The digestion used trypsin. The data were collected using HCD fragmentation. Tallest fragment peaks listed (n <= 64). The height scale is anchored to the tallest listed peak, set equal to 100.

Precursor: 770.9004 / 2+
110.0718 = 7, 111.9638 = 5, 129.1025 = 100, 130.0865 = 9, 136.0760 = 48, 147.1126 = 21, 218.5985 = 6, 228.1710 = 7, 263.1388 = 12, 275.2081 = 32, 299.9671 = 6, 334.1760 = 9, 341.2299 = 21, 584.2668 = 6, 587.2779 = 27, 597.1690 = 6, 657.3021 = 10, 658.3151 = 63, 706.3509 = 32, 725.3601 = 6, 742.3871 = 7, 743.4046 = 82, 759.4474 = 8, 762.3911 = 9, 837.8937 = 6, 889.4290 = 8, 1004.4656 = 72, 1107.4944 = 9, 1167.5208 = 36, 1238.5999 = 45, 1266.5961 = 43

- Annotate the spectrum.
  y1 +K	147.11
y2 +K	275.21
b3 +RIA	341.23
b7	889.43
b8 +D	1004.47
b9 +Y	1167.52
b9(2+)	584.27
b10 +V	1266.60
y1-H2O	129.10
y1-NH3	130.09
a10	1238.60
prec-NH3(2+)	762.39
int VK	228.17
int YV	263.14
Y immonium	136.08

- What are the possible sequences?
  RIAPC(cam)YQDYVKK [0.99]

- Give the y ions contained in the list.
  y1 and y2.

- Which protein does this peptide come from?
  Integrin alpha-4 (ITGA4, P13612, Homo sapiens), residues 179 to 190.

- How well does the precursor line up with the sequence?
  Theory gives m/z 770.9007; the error is then -0.3 ppm.

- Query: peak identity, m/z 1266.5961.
  The peak at m/z 1266.5961 comes from b10, that is, the first 10 residues (RIAPCYQDYV), charge 1+.